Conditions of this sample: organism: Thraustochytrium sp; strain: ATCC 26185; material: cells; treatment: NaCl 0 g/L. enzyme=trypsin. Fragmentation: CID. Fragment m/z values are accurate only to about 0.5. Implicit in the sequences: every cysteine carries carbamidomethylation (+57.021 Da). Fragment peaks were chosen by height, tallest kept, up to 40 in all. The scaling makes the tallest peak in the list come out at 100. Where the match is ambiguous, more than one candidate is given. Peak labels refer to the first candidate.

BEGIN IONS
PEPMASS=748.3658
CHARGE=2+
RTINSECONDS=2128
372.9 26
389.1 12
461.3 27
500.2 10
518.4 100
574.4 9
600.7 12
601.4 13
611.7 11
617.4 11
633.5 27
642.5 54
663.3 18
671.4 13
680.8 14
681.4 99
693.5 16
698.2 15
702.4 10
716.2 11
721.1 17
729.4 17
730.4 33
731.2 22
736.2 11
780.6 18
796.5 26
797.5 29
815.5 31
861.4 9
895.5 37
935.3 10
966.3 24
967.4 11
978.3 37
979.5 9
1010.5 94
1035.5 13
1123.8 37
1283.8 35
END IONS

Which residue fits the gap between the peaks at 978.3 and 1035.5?
The gap equals 57.2 and corresponds to glycine (G), which has a residue mass of 57.0.

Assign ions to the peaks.
461.3 is y4, 518.4 is y5, 681.4 is y6, 780.6 is y7, 895.5 is y8, 1010.5 is y9, 1123.8 is y10, 1283.8 is y11, 642.5 is y11++, 601.4 is b5, 815.5 is b7, 978.3 is b8, 1035.5 is b9, 663.3 is y6-H2O, 633.5 is y11-H2O++, 797.5 is b7-H2O, 979.5 is b8 M+1

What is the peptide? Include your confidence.
IVCIDDVYGGTQR (very strong)

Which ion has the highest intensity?
The m/z 518.4 peak is y5, meaning the last 5 residues (GGTQR), charge 1+.

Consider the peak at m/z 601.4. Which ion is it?
At m/z 601.4: b5, corresponding to the first 5 residues (IVCID), charge 1+.

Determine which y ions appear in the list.
y4, y5, y6, y7, y8, y9, y10 and y11.

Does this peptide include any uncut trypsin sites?
There are none.